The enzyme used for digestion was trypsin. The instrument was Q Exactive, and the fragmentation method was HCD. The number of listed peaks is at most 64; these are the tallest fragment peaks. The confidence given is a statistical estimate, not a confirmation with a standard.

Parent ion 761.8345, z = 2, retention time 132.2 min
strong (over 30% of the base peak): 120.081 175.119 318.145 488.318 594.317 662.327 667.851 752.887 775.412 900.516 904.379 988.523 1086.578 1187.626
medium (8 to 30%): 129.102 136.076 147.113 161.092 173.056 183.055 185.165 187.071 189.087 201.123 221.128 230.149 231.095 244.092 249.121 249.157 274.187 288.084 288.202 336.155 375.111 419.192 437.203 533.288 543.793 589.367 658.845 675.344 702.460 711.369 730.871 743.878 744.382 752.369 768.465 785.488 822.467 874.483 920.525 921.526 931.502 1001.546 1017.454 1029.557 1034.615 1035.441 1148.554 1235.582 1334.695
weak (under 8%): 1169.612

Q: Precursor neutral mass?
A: 1521.654 Da [(m/z − 1.00728) × 2].

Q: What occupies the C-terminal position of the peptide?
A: Arginine (R).

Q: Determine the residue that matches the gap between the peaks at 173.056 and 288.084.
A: The interval measures 115.028 and matches aspartate (D), residue mass 115.027.

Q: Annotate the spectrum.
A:
175.119	y1
274.187	y2
533.288	y4
662.327	y5
775.412	y6
874.483	y7
931.502	y8
988.523	y9
1148.554	y10
1235.582	y11
173.056	b2
288.084	b3
375.111	b4

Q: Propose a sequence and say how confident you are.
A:
1) DGDSC(+57.02)GGVIEC(+57.02)VVR, 0.99

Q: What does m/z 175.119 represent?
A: Peak m/z 175.119 -> y1: the last residue (R), charge 1+.

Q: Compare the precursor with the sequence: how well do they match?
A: The mass error is -0.5 ppm, as the calculated m/z is 761.8349.